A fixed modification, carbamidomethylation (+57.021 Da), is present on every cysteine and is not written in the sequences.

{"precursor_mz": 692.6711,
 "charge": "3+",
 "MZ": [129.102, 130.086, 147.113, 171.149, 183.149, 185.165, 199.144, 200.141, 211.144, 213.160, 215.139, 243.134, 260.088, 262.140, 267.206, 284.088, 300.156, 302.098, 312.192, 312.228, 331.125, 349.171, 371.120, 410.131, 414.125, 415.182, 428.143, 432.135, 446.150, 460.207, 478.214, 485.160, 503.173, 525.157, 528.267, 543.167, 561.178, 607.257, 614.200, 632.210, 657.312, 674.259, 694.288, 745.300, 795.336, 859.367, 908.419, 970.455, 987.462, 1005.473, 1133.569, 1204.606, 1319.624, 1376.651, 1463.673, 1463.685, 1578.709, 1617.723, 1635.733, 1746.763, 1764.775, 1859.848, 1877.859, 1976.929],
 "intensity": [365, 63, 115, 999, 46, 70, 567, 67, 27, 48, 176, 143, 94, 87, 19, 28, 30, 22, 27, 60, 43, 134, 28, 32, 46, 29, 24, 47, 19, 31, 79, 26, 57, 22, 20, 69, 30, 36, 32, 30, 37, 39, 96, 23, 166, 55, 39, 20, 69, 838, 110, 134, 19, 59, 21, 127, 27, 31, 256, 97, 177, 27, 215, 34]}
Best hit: VVLEGDSGDAKPITSEESDK, firm
Matched intensity: 90%
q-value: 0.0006
Source protein: Signal recognition particle subunit SRP68 (LOC118264235, A0A2H1WXZ3)
Position in protein: 2-21
Organism: Spodoptera frugiperda
Precursor neutral mass: 2074.991 Da
Fragment assignments:
129.102 y1-18
130.086 y1-17
147.113 y1
171.149 a2
183.149 int(PI-28)
185.165 int(VL-28)
199.144 b2
200.141 int(AK)
211.144 int(PI)
213.160 int(VL)
215.139 int(IT)
243.134 int(LE)
260.088 int(GDS)
262.140 y2
284.088 int(EGD-18)
300.156 int(LEG)
302.098 int(EGD)
312.192 int(PIT)
312.228 b3
331.125 int(SGDA)
349.171 y3
415.182 int(LEGD)
460.207 y4-18
478.214 y4
528.267 int(PITSE)
607.257 y5
657.312 int(PITSEE)
694.288 y6
795.336 y7
908.419 y8
987.462 y9-18
1005.473 y9
1133.569 y10
1204.606 y11
1319.624 y12
1376.651 y13
1463.685 y14
1578.709 y15
1617.723 y16-18
1635.733 y16
1746.763 y17-18
1764.775 y17
1859.848 y18-18
1877.859 y18
1976.929 y19

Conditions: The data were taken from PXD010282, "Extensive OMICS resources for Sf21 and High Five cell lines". Species in the dataset: Spodoptera frugiperda and Trichoplusia ni. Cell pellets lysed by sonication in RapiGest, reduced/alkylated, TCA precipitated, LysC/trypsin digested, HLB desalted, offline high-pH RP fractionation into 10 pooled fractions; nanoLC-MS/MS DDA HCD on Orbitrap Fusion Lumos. The sample: strain: Sf21; material: cells; extract: tryptic peptides, high pH reversed-phase prefractionated; method: MaxQuant Andromeda peak list, HCD FTMS. Protease: trypsin. These are deconvoluted peaks, so an ion of higher charge, the precursor included, can appear at its 1+ m/z.